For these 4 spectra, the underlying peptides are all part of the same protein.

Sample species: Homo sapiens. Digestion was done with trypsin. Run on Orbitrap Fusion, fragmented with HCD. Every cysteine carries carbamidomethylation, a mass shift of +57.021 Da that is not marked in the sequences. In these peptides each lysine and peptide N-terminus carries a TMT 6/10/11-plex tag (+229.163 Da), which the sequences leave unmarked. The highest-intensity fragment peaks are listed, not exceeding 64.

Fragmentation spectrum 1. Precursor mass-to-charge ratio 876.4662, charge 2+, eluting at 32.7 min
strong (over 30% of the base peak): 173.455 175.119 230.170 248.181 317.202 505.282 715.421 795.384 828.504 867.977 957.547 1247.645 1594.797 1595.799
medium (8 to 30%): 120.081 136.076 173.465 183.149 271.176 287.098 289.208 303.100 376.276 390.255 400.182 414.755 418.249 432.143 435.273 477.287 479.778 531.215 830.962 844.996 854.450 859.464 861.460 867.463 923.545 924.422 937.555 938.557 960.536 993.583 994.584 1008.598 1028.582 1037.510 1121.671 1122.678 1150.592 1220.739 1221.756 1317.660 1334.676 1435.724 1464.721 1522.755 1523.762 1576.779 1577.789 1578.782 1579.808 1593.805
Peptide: STSPLLEACEFLR
Confidence in the match: firm
Fragment annotation:
- 120.081: imm. F
- 175.119: y1
- 230.170: tag ion
- 271.176: y2-NH3
- 289.208: a1
- 317.202: b1
- 390.255: a2
- 418.249: b2
- 435.273: y3
- 477.287: a3
- 505.282: b3
- 715.421: b5
- 795.384: y6
- 828.504: b6
- 867.463: p-H2O²⁺
- 924.422: y7
- 957.547: b7
- 1028.582: b8
- 1037.510: y8
- 1150.592: y9
- 1247.645: y10
- 1317.660: b10
- 1334.676: y11
- 1435.724: y12
- 1464.721: b11

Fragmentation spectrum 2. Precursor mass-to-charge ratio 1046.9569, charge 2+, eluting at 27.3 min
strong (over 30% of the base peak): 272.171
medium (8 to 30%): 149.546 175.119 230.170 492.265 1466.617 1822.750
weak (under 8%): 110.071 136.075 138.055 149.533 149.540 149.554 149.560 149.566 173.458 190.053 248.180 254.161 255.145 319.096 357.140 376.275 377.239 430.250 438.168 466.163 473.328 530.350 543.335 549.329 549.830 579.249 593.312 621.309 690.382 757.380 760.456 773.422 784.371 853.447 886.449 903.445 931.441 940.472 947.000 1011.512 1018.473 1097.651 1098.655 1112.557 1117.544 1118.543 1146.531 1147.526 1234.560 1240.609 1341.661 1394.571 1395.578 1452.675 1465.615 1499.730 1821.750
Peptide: FDEYFSQ(deam)SCAPGSDPR
Confidence in the match: good
Fragment annotation:
- 136.075: imm. Y
- 175.119: y1
- 230.170: tag ion
- 254.161: y2-H2O
- 255.145: y2-NH3
- 272.171: y2
- 357.140: int(PGSD)
- 377.239: b1
- 492.265: b2
- 593.312: a3
- 621.309: b3
- 784.371: b4
- 903.445: a5
- 931.441: b5
- 1018.473: b6
- 1394.571: b9
- 1465.615: b10
- 1821.750: b14

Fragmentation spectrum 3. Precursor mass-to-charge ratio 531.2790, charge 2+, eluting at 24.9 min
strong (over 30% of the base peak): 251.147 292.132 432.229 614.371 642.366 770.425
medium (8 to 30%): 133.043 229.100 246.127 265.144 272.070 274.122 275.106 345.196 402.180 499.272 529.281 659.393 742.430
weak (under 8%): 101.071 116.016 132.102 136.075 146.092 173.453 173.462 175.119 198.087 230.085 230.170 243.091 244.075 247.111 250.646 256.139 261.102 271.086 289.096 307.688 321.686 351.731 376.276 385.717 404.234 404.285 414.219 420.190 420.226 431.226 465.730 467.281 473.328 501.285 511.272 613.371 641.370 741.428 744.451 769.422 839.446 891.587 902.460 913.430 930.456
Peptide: DSPIQCI
Confidence in the match: firm
Fragment annotation:
- 101.071: imm. Q
- 132.102: y1
- 133.043: imm. C(cam)
- 230.170: tag ion
- 261.102: int(QC-CO)
- 274.122: y2-H2O
- 289.096: int(QC)
- 292.132: y2
- 345.196: b1
- 402.180: y3-H2O
- 404.234: a2
- 414.219: b2-H2O
- 420.190: y3
- 432.229: b2
- 501.285: a3
- 511.272: b3-H2O
- 529.281: b3
- 614.371: a4
- 642.366: b4
- 742.430: a5
- 770.425: b5
- 902.460: a6
- 913.430: b6-NH3
- 930.456: b6

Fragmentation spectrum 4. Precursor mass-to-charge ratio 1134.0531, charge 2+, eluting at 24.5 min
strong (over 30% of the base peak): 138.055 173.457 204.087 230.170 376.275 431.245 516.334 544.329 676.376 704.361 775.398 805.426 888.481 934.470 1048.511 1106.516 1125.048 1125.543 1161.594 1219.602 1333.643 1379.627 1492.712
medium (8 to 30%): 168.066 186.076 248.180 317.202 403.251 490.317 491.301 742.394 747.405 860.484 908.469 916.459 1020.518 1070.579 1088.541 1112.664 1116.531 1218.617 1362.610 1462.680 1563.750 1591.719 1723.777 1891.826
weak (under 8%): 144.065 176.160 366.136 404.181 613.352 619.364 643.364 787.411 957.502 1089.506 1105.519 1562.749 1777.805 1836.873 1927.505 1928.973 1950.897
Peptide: SNLCALCIGDEQ(deam)GENK
Confidence in the match: firm
Fragment annotation:
- 230.170: tag ion
- 317.202: b1
- 376.275: y1
- 403.251: a2
- 431.245: b2
- 490.317: y2
- 516.334: a3
- 544.329: b3
- 619.364: y3
- 676.376: y4
- 704.361: b4
- 747.405: a5
- 775.398: b5
- 787.411: y5-H2O
- 805.426: y5
- 860.484: a6
- 888.481: b6
- 916.459: y6-H2O
- 934.470: y6
- 1020.518: a7
- 1048.511: b7
- 1106.516: y8
- 1125.048: p-H2O²⁺
- 1125.543: p-NH3²⁺
- 1161.594: b8
- 1218.617: b9
- 1219.602: y9
- 1333.643: b10
- 1362.610: y10-NH3
- 1379.627: y10
- 1462.680: b11
- 1492.712: y11
- 1563.750: y12
- 1591.719: b12
- 1723.777: y13
- 1777.805: b14
- 1836.873: y14
- 1891.826: b15
- 1950.897: y15

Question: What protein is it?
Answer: Lactotransferrin (LTF, P02788).

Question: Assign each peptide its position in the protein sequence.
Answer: DSPIQCI (59-65), FDEYFSQSCAPGSDPR (504-519), SNLCALCIGDEQGENK (520-535), STSPLLEACEFLR (697-709).

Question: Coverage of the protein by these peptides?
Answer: Residue count: 52 covered of 710 total (7%).